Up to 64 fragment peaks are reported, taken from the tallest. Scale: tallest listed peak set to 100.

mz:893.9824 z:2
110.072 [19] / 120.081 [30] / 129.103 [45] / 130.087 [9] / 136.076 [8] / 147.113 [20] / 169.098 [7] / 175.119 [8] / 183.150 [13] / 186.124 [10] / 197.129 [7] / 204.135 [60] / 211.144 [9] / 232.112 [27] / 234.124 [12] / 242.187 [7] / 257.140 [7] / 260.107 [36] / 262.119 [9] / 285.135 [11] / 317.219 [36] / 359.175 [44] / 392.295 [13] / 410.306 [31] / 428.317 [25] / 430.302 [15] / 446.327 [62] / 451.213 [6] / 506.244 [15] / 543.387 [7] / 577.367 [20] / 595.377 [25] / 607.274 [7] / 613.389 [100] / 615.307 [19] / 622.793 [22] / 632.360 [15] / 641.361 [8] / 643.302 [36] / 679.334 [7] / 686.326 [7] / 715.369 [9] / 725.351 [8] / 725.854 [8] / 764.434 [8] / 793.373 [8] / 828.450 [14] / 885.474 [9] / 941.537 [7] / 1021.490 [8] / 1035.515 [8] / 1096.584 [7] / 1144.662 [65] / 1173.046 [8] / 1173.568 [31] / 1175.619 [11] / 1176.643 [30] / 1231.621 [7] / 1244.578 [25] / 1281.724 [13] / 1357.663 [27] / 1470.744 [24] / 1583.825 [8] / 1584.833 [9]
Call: C(cam)VVFHPFLDEILIGK
Confidence: 0.99
Mods: carbamidomethylation on C1
Molecular formula: C85H131N19O21S
Error: +0.8 ppm
Intensity explained: 57%
Source protein: DNA-directed RNA polymerase III subunit RPC8 (POLR3H, Q9Y535)
Organism: Homo sapiens
Peak assignments:
ion	m/z
H immonium	110.07
F immonium	120.08
y1-H2O+	129.10
y1-NH3+	130.09
y1+	147.11
y2-H2O+	186.12
y2+	204.14
a2+	232.11
int FH-CO	257.14
b2+	260.11
int FH	285.14
y3+	317.22
b3+	359.18
y4+	430.30
b4+	506.24
y5+	543.39
a5+	615.31
b10++	622.79
y11-H2O++	632.36
y11++	641.36
b5+	643.30
b11++	679.33
int PFLDEI	715.37
y13++	764.43
parent-NH3++	885.47
y10+	1144.66
b10+	1244.58
y11+	1281.72
b11+	1357.66
b12+	1470.74
b13+	1583.83
b13+ M+1	1584.83

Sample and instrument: Sample species: Homo sapiens. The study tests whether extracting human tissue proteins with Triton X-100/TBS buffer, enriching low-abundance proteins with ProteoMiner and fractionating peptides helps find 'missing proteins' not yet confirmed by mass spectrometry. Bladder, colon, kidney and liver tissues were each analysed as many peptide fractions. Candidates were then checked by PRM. Recorded for this sample: material: bladder tissue; method: LC-MS/MS, Q Exactive HF. The digest was prepared with trypsin. How were the ions fragmented? By HCD.